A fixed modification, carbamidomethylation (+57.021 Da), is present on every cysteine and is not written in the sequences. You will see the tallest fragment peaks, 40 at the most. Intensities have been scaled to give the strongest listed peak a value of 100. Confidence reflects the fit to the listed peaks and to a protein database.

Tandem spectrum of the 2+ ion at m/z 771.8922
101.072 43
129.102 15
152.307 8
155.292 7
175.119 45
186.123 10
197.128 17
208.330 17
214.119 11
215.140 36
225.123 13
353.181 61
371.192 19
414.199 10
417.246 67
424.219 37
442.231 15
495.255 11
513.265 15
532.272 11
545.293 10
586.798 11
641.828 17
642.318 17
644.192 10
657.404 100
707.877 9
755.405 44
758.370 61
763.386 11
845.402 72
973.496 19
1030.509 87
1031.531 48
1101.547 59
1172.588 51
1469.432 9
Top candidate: ELQAAGKSPEDLER [high]
Calculated monoisotopic mass: 1541.7686 Da
Explained intensity: 72%
Backbone bonds with an ion: 9 of 13
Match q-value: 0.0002
Protein: Glucose-6-phosphate isomerase (GPI, P06744)
Protein positions: 448-461
Protein's organism: Homo sapiens
Observed mass: 1541.770 Da
Ion assignments:
175.119 y1
417.246 y3
532.272 y4
758.370 y6
845.402 y7
973.496 y8
1030.509 y9
1101.547 y10
1172.588 y11
586.798 y11++
371.192 b3
442.231 b4
513.265 b5
414.199 y7-H2O++
641.828 y12-H2O++
642.318 y12-NH3++
225.123 b2-H2O
353.181 b3-H2O
424.219 b4-H2O
495.255 b5-H2O
215.140 a2
763.386 precursor-NH3++
186.123 GK internal
101.072 imm(Q)

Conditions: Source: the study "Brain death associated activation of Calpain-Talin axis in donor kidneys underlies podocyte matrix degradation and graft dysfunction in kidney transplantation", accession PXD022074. Taxon: Homo sapiens. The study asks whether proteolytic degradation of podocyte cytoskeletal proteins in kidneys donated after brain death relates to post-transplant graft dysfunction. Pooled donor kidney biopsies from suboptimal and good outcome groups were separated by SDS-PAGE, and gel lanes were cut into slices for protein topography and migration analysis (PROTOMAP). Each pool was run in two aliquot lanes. Experimental condition: run type: fraction series; material: kidney cortex biopsy, pooled; fraction: gel slice 12. Proteolytic enzyme: trypsin. The peptides were measured on Q Exactive HF.